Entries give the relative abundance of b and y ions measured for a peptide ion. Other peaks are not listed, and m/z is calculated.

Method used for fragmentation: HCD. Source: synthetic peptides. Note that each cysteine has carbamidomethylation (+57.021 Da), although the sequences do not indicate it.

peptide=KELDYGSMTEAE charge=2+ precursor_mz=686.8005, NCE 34
148.060[999] (y1);
219.098[619] (y2);
258.145[70] (b2);
371.229[80] (b3);
486.256[150] (b4);
649.319[110] (b5);
706.341[90] (b6);
793.373[260] (b7);
924.413[160] (b8);
1025.461[140] (b9);
1154.503[130] (b10)

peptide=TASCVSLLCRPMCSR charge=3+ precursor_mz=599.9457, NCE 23
173.092[220] (b2);
260.124[40] (b3);
420.155[20] (b4);
483.707[40] (y7++);
519.223[20] (b5);
540.249[60] (y8++);
596.791[70] (y9++);
640.307[440] (y10++);
650.275[20] (y5);
689.841[290] (y11++);
769.857[230] (y12++);
813.373[999] (y13++);
848.891[50] (y14++)

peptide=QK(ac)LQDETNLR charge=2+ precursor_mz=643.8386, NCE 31
175.119[140] (y1);
288.203[60] (y2);
299.171[220] (b2);
402.246[70] (y3);
412.255[140] (b3);
503.294[210] (y4);
632.336[340] (y5);
747.363[589] (y6);
875.422[729] (y7);
988.506[999] (y8);
1158.611[40] (y9)

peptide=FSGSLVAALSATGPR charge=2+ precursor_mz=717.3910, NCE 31
175.119[20] (y1);
235.108[70] (b2);
272.172[10] (y2);
292.129[20] (b3);
329.193[40] (y3);
379.161[70] (b4);
430.241[40] (y4);
492.245[70] (b5);
501.278[70] (y5);
588.310[240] (y6);
591.314[30] (b6);
662.351[20] (b7);
701.394[270] (y7);
733.388[20] (b8);
772.431[410] (y8);
843.468[999] (y9);
942.537[569] (y10);
1055.621[130] (y11);
1142.653[30] (y12);
1199.674[90] (y13);
1286.706[30] (y14)

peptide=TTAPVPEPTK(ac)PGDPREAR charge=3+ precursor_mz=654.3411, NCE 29
203.103[30] (b2);
246.156[40] (y2);
314.680[310] (y5++);
371.193[40] (b4);
449.230[20] (y8++);
470.261[20] (b5);
628.353[330] (y5);
633.333[360] (y11++);
697.855[30] (y12++);
746.381[999] (y13++);
795.915[60] (y14++);
844.442[300] (y15++);
879.960[80] (y16++);
897.454[30] (y8)